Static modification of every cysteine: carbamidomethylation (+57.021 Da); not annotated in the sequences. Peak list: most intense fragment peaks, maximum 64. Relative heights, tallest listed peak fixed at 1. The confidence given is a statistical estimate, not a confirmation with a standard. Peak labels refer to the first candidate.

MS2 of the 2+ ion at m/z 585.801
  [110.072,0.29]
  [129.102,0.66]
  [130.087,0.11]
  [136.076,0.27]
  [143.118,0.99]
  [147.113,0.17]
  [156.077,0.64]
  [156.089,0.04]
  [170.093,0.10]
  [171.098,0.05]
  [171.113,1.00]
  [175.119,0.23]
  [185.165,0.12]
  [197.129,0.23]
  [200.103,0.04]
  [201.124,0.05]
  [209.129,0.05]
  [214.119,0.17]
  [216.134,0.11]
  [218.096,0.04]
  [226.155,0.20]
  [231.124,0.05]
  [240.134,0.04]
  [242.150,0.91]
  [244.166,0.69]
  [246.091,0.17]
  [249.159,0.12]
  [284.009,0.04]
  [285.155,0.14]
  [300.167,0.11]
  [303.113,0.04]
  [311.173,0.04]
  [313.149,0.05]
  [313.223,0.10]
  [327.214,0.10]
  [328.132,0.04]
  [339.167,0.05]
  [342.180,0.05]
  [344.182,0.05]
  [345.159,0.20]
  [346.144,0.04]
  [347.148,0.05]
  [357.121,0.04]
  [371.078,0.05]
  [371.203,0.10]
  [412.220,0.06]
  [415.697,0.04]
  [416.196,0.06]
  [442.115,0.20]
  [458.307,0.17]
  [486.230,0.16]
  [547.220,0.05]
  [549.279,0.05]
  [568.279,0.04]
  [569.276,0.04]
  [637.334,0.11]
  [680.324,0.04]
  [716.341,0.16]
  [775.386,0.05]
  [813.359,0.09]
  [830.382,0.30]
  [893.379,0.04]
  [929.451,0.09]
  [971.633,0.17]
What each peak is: 110.072 = immonium H, 143.118 = a2, 156.077 = y1, 171.113 = b2, 214.119 = int(VN), 216.134 = int(SK), 218.096 = int(NM-CO), 242.150 = b3, 246.091 = int(NM), 285.155 = int(AVN), 345.159 = int(VNM), 346.144 = int(MVD), 371.203 = y3, 415.697 = y7^2+, 416.196 = int(AVNM), 486.230 = y4, 568.279 = y5-NH3, 569.276 = b6-NH3, 716.341 = y6, 813.359 = y7-NH3, 830.382 = y7, 929.451 = y8
Call: GLAVNMVDSKH - 99%
PTMs: none | Elemental formula: C49H83N15O16S | Matched intensity: 54% | Bond coverage: 7 of 10 | Neutral mass: 1169.587 Da

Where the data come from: Taxonomy: Homo sapiens. Tandem mass spectra were obtained by HCD.